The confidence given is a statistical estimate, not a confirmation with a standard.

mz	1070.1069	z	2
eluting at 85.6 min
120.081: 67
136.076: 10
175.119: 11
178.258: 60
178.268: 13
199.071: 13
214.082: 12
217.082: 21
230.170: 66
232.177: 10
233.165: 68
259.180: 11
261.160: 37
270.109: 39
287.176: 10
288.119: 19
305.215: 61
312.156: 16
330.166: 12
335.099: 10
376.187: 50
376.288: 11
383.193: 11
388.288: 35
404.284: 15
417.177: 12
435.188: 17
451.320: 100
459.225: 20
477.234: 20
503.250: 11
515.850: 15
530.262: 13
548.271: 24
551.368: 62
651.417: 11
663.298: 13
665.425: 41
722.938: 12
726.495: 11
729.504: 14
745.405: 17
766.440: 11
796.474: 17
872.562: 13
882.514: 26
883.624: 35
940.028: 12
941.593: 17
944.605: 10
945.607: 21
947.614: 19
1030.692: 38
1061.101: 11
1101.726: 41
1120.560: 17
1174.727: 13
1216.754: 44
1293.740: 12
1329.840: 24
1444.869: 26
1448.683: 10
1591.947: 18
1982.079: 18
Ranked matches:
1. FLDTAFDLDAFK(tmtpro)K(tmtpro) (confidence 99%)
Mods: a TMTpro tag on K12 and a TMTpro tag on K13 | Theoretical neutral mass: 2138.1909 Da | Explained intensity: 62% | Backbone bonds with an ion: 11 of 12 | Source protein: 2-oxoglutarate dehydrogenase complex component E1 (Ogdh, Q60597) | Position in protein: 1009-1021 | Species: Mus musculus | Residues the ladder does not order: F1-L2
Assigned peaks: 120.081 (Imm-F), 199.071 (internal DT-H2O), 217.082 (internal DT), 233.165 (a2), 261.160 (b2), 270.109 (internal DTA-H2O), 288.119 (internal DTA), 305.215 (tag ion), 312.156 (internal LDT-H2O), 330.166 (internal LDT), 376.187 (b3), 435.188 (internal DTAF), 451.320 (y1), 459.225 (b4-H2O), 477.234 (b4), 530.262 (b5-H2O), 548.271 (b5), 651.417 (internal AFK(tmtpro)), 665.425 (y6++), 722.938 (y7++), 766.440 (internal DAFK(tmtpro)), 796.474 (y8++), 882.514 (y10++), 883.624 (y2), 940.028 (y11++), 1030.692 (y3), 1061.101 (precursor-H2O++), 1101.726 (y4), 1216.754 (y5), 1329.840 (y6), 1444.869 (y7), 1591.947 (y8)

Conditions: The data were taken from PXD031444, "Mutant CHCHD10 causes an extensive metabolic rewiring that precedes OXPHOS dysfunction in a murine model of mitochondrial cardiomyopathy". Biological source: Mus musculus. The sample: material: heart. Proteins were proteolysed with trypsin. Data were collected with HCD fragmentation on Orbitrap Fusion Lumos.